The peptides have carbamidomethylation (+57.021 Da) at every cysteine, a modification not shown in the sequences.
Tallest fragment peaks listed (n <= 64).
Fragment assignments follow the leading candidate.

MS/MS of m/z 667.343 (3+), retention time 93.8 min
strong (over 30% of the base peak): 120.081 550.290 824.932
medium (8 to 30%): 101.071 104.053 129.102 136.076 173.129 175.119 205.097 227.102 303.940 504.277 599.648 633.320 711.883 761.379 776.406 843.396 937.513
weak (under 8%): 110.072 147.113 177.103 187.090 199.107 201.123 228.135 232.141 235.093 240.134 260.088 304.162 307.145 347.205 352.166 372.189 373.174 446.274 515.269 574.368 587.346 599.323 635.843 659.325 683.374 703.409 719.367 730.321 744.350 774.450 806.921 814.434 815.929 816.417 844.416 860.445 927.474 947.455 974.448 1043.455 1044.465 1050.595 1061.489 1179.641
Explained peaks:
175.119	y1
347.205	y3
446.274	y4
574.368	y5
703.409	y6
774.450	y7
937.513	y8
1050.595	y9
1179.641	y10
683.374	y12^2+
711.883	y13^2+
776.406	y14^2+
824.932	y15^2+
550.290	y15^3+
205.097	b2
352.166	b3
815.929	y15-H2O^2+
816.417	y15-NH3^2+
177.103	a2
199.107	internal-PE-CO
227.102	internal-PE
373.174	internal-EGSV
120.081	F immonium
136.076	Y immonium
Call: FGFPEGSVELYAEKVATR [99%]
Modified residues: none
Formula: C92H138N22O28
Share of listed intensity explained: 58%
Bonds covered: 14 of 17
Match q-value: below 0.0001
Measured neutral mass: 1999.007 Da

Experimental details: Organism of origin: Mus musculus. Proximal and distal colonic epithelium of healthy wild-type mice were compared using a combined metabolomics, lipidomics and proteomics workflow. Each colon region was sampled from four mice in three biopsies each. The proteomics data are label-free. Conditions of this sample: genotype: wild type; health: healthy. Digestion of the proteins employed trypsin. The spectra come from Q Exactive HF-X, and fragmentation was by HCD.